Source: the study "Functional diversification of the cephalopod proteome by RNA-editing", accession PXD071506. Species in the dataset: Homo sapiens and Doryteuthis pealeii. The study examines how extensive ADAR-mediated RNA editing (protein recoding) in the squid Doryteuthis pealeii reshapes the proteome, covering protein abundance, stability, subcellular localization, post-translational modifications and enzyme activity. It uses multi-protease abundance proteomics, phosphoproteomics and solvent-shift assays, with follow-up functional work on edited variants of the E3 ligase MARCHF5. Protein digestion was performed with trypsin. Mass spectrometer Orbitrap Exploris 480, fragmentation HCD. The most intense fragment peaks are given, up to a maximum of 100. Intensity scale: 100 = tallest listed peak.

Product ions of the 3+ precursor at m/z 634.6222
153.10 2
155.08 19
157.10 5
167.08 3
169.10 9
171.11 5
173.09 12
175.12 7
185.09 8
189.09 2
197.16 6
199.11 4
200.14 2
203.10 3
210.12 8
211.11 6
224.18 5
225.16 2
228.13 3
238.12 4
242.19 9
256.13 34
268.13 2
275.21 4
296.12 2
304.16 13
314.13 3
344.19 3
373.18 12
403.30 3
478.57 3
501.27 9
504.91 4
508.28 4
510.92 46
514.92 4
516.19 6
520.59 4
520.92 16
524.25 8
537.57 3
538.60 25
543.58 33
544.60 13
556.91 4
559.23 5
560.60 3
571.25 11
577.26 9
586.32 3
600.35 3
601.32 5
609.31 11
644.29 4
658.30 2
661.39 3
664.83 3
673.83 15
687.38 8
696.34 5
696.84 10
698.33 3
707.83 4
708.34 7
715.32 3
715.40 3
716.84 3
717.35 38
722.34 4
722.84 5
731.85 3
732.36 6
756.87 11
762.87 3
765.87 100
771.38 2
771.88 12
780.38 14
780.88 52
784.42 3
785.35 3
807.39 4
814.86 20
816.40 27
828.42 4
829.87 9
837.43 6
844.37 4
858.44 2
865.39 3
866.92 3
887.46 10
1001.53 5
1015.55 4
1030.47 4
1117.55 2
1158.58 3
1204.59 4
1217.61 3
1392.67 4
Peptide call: ATTPSESDKAESVKS(ph)ER
Match probability: 99%
Could also be: n/a
PTMs: phosphorylation on S15
Molecular formula: C73H125N22O35P
Calculated monoisotopic mass: 1900.8415 Da
Precursor mass error: +1.7 ppm
Backbone bonds with an ion: 7 of 16
Protein: Neurofilament protein (NF220, Q25388)
Measured neutral mass: 1900.845 Da
Order not shown by the fragments: A1-T2, P4-E6, S7-E11, V13-S15
Peaks accounted for:
b2-H2O 155.08
internal PS-CO 157.10
internal PS-H2O 167.08
internal TP-CO 171.11
b2 173.09
y1 175.12
internal PS 185.09
internal TP 199.11
internal KA 200.14
internal TT 203.10
b3-H2O 256.13
internal PSE-H2O 296.12
y2 304.16
internal PSE 314.13
y6-H3PO4 2+ 344.19
y3-H3PO4 373.18
y4-H3PO4 501.27
y9-H3PO4 2+ 508.28
internal PSESD 516.19
y14 3+ 543.58
y15 3+ 577.26
y5-H3PO4 600.35
y11-H3PO4 2+ 609.31
internal PSESDK 644.29
y11 2+ 658.30
y12-H3PO4 2+ 673.83
y6-H3PO4 687.38
y5 698.33
y13-H3PO4 2+ 717.35
y14-H3PO4 2+ 765.87
y6 785.35
y14 2+ 814.86
y15-H3PO4 2+ 816.40
y15 2+ 865.39
y16-H3PO4 2+ 866.92
y8-H3PO4 887.46
y9-H3PO4 1015.55
y11-H3PO4 1217.61